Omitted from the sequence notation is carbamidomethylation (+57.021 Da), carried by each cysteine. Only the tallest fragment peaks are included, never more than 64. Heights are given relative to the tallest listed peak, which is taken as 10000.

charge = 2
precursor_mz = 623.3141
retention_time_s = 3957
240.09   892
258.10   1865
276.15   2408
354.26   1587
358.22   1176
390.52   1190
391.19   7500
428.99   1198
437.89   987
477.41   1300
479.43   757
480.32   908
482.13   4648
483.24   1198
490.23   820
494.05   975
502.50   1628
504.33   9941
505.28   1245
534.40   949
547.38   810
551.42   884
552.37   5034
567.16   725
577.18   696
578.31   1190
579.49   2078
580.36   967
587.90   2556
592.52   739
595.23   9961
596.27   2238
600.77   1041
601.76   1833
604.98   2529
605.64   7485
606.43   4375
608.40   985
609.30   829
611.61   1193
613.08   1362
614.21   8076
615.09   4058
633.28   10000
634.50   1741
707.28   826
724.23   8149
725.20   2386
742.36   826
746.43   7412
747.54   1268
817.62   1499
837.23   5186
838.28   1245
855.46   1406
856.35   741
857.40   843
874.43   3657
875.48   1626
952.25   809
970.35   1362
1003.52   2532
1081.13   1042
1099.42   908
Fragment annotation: [(633.28, "y5"), (504.33, "y4"), (614.21, "parent-H2O^2"), (391.19, "y3"), (746.43, "y6"), (482.13, "b4-H2O"), (874.43, "y7"), (1003.52, "y8"), (276.15, "y2"), (502.50, "y8^2"), (875.48, "y7 M+1"), (354.26, "b3-H2O"), (855.46, "b7"), (970.35, "b8"), (747.54, "y6 M+1"), (505.28, "y4 M+1"), (437.89, "y7^2"), (1099.42, "b9"), (857.40, "y7-NH3"), (742.36, "b6")]
Match: ELEQLELDEK
P(correct): 0.99
Modified residues: none
Chemical formula: C53H88N12O22
Monoisotopic mass: 1244.6136 Da
Intensity explained: 44%
Bond coverage: 8 of 9
Source protein: Uncharacterized protein YJL049W (YJL049W, P47048)
Location: 382-391
Precursor neutral mass: 1244.614 Da

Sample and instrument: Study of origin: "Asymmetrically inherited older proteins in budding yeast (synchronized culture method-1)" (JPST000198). The sample analysed here came from Saccharomyces cerevisiae. Experimental condition: material: daughter cells; treatment: alpha-factor synchronization; time: one cell cycle after G1 release; fraction: fraction 1. Proteins were subjected to digestion with trypsin. Spectra were acquired on LTQ Orbitrap. Fragment tolerance: 0.5 m/z.